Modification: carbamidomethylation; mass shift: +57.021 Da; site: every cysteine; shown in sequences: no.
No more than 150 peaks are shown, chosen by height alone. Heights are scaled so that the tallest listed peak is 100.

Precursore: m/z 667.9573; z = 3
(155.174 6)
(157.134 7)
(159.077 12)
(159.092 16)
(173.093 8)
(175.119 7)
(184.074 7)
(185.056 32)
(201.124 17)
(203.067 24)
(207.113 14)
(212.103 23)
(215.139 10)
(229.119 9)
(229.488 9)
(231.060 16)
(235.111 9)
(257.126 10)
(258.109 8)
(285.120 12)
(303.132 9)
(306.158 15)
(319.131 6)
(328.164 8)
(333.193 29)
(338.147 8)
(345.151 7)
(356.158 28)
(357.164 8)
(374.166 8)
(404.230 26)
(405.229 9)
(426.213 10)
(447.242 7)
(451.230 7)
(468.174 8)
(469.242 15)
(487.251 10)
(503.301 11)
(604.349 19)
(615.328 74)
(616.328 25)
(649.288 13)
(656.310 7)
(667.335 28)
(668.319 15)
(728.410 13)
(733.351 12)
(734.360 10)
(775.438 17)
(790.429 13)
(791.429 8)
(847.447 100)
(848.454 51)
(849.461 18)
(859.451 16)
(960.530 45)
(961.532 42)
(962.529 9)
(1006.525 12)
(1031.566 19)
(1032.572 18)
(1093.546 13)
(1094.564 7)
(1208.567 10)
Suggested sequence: DDDGYDLDSFMIPAHYK
Confidence: firm, 99%
Modifications: none | Theoretical neutral mass: 2000.8462 Da | Intensity explained: 20% | Bonds covered: 8 of 16 | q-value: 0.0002
Ion assignments: 203.067 -> a2+ | 231.060 -> b2+ | 306.158 -> internal PAH | 447.242 -> y3+ | 615.328 -> y5+ | 616.328 -> y5+ isotope | 728.410 -> y6+ | 859.451 -> y7+ | 1006.525 -> y8+ | 1093.546 -> y9+ | 1208.567 -> y10+

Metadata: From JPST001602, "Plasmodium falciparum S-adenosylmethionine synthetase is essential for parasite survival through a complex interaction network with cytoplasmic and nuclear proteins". Sample conditions: organism: Plasmodium falciparum; strain: NF54; extract: streptavidin pull-down of biotinylated proteins; method: nanoLC-MS/MS Orbitrap Exploris 480 DDA positive mode. Proteolytic enzyme: trypsin. Spectra were acquired by HCD fragmentation.